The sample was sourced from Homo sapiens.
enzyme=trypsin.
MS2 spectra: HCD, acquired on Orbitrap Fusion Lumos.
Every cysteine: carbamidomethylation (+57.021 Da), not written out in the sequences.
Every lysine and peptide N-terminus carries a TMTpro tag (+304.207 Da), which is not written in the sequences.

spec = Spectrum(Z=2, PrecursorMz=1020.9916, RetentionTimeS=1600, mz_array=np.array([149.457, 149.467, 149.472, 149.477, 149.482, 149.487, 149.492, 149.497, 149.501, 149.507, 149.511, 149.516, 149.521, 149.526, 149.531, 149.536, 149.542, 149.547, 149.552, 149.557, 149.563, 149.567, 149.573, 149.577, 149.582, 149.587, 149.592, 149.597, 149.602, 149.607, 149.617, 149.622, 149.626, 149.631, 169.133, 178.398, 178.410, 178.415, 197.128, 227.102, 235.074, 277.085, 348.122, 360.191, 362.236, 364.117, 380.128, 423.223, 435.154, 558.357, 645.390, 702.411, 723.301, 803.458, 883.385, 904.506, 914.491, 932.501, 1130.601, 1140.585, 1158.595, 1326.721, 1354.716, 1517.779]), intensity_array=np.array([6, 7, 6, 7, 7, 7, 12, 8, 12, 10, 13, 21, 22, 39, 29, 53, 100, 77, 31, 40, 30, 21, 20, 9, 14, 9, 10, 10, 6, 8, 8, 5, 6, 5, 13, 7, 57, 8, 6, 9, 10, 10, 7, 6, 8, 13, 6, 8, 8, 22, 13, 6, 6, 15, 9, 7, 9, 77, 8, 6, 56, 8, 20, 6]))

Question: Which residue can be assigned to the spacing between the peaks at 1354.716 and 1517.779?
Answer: The spacing comes out at 163.063. That corresponds to tyrosine (Y), residue mass 163.063.

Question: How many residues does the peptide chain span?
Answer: Number of residues: 17.

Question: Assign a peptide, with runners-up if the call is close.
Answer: GPVSGTEPEPVYSM[+15.9949]EAA
Confidence: 99%

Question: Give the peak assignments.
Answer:
348.12,M[+15.9949]EA internal
360.19,PVY internal
362.24,b_1
364.12,SM[+15.9949]E internal
423.22,PEPV internal
435.15,SM[+15.9949]EA internal
558.36,b_3
645.39,b_4
702.41,b_5
723.30,PVYSM[+15.9949]E internal
803.46,b_6
883.39,y_8
904.51,a_7
914.49,b_7-H2O
932.50,b_7
1130.60,a_9
1140.59,b_9-H2O
1158.60,b_9
1326.72,a_11
1354.72,b_11
1517.78,b_12

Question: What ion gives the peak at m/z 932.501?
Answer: The signal at m/z 932.501 is annotated b_7: the first 7 residues (GPVSGTE), charge 1+.

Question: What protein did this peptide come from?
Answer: Src substrate cortactin (CTTN, Q14247), residues 435 to 451.